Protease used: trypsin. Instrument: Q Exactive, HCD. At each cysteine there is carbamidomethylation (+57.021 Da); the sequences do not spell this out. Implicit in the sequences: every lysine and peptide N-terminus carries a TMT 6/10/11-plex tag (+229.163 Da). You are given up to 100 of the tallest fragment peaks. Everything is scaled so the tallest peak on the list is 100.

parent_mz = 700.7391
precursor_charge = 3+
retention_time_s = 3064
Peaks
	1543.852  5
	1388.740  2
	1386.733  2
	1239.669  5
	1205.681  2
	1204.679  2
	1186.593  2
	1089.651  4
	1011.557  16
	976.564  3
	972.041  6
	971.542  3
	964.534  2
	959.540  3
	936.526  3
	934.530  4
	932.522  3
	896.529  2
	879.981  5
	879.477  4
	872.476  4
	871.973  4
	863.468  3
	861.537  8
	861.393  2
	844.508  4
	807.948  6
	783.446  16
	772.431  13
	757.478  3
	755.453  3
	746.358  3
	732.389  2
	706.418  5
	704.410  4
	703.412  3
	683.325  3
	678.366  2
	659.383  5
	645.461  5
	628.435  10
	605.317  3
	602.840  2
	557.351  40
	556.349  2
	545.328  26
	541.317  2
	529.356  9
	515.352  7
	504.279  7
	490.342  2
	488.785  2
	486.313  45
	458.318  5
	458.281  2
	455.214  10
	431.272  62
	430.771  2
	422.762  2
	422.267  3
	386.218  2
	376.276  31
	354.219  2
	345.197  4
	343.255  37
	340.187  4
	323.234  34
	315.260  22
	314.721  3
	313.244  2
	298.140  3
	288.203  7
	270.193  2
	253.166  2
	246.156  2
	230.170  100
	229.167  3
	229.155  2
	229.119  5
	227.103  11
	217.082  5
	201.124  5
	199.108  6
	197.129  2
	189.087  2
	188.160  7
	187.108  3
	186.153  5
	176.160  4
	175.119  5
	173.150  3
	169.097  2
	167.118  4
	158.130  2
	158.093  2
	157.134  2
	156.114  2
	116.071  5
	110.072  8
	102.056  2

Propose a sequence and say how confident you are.
LE(+14.02)APELDLDSELRK
Certainty: 90%

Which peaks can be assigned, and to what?
102.056 imm E; 169.097 int. AP; 189.087 int. SE-CO; 199.108 int. PE-CO; 201.124 int. LD-CO; 217.082 int. SE; 227.103 int. PE; 229.119 int. LD; 230.170 intact tag; 270.193 int. LR; 298.140 int. APE; 314.721 y3-NH3++; 315.260 a1; 323.234 y3++; 340.187 int. PEL; 343.255 b1; 376.276 y1; 422.267 y5-H2O++; 422.762 y5-NH3++; 431.272 y5++; 455.214 int. PELD; 458.318 a2; 486.313 b2; 488.785 y6++; 515.352 y2-NH3; 529.356 a3; 545.328 y7++; 557.351 b3; 602.840 y8++; 628.435 y3-NH3; 645.461 y3; 659.383 y9++; 683.325 int. PELDLD; 755.453 a5; 757.478 y4-NH3; 772.431 y11++; 783.446 b5; 807.948 y12++; 844.508 y5-NH3; 861.537 y5; 879.477 y13++; 879.981 y13++ iso1; 896.529 b6; 959.540 y6-NH3; 976.564 y6; 1011.557 b7; 1089.651 y7; 1204.679 y8; 1205.681 y8 iso1; 1239.669 b9; 1543.852 y11

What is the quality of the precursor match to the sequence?
Calculated m/z: 700.7366; error: +3.6 ppm.